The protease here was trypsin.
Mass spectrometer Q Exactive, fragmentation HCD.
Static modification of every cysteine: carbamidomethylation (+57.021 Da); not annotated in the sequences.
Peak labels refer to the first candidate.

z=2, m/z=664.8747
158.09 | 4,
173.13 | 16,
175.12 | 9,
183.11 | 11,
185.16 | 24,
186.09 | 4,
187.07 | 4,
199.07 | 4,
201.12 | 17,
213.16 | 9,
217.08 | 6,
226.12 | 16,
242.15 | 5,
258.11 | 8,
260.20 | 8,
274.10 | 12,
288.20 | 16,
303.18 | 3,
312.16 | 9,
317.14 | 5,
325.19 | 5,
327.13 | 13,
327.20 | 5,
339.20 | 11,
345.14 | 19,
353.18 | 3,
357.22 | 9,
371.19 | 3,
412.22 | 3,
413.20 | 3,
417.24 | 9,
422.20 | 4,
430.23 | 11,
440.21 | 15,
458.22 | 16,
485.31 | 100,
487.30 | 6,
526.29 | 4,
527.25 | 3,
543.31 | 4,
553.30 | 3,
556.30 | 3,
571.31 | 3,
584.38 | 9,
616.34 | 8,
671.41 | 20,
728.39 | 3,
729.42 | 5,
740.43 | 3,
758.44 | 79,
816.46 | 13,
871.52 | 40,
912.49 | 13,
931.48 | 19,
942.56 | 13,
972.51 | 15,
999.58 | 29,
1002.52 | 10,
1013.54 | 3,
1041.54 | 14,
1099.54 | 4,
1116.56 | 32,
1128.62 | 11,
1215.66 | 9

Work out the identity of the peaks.
y2 +LK (260.20); y4 +PQ (485.31); y5 +V (584.38); y6 +S (671.41); y7 +S (758.44); y8 +I (871.52); y9 +A (942.56); y10 +G (999.58); y11 +E (1128.62); y12 +S (1215.66); b2 +LS (201.12); b5 +EGA (458.22); b6 +I (571.31); y6-H2O²⁺ (327.20); y7-H2O (740.43); y11-NH3²⁺ (556.30); b2-H2O (183.11); b3-H2O (312.16); b5-H2O (440.21); b6-H2O (553.30); a2 (173.13); a5 (430.23); a6 (543.31); int. EG (187.07); int. SE-H2O (199.07); int. SE (217.08); int. PQ (226.12); int. QL (242.15); int. EGA (258.11); int. SEG (274.10); int. VPQ (325.19); int. PQL (339.20); int. SEGA (345.14); int. EGAI (371.19); int. SVPQ (412.22)

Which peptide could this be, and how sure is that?
#1 LSEGAISSVPQLK	0.99

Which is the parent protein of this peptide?
FAD dependent oxidoreductase domain-containing protein (aq_707, O66924), residues 269 to 281.

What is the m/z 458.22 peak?
The signal at m/z 458.22 is annotated b5: the first 5 residues (LSEGA), charge 1+.

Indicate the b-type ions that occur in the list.
b2, b5 and b6.